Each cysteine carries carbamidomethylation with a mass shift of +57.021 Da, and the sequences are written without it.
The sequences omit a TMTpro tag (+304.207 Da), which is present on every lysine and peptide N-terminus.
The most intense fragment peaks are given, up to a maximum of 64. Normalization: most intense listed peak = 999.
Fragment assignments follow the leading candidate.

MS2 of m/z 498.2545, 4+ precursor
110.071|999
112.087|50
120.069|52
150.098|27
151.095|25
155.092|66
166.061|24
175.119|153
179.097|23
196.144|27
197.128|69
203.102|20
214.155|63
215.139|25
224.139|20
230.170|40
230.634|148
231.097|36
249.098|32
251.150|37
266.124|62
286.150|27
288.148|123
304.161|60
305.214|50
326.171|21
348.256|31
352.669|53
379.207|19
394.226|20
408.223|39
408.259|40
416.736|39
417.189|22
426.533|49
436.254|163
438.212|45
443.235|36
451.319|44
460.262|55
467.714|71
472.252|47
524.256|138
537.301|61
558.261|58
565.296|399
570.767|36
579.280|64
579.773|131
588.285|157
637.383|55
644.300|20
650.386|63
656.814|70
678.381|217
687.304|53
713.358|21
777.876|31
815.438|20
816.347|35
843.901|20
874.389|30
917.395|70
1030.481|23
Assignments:
110.071,imm. H
112.087,imm. R-NH3
175.119,y1
197.128,LT-H2O internal
203.102,TE-CO internal
215.139,LT internal
230.634,y3²⁺
231.097,TE internal
251.150,LH internal
266.124,HQ internal
286.150,y2-H2O
288.148,y4²⁺
304.161,y2
305.214,tag ion
352.669,y5²⁺
379.207,LHQ internal
408.223,b4²⁺
408.259,a1
417.189,y6²⁺
436.254,b1
438.212,y10³⁺
443.235,y3-NH3
460.262,y3
467.714,y7²⁺
472.252,b5²⁺
524.256,y8²⁺
537.301,a2
558.261,y4-NH3
565.296,b2
579.280,y9-H2O²⁺
579.773,y9-NH3²⁺
588.285,y9²⁺
650.386,a3
656.814,y10²⁺
678.381,b3
687.304,y5-NH3
713.358,y11²⁺
777.876,y12²⁺
815.438,b4
816.347,y6-NH3
917.395,y7-NH3
1030.481,y8-NH3
Match: MELHQLTEEDRER
Match probability: 99%
Alternatives: none close
Mods: only the fixed ones
Formula: C76[13C]7H137N23[15N]2O29S
Share of listed intensity explained: 84%
Bonds covered: 12 of 12
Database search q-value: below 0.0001
From protein: Nesprin-2 (SYNE2, Q8WXH0)
Measured neutral mass: 1988.989 Da
Residues the ladder does not order: none

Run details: Sample organism: Homo sapiens. enzyme=trypsin. Which instrument and fragmentation? Orbitrap Exploris 480 and HCD.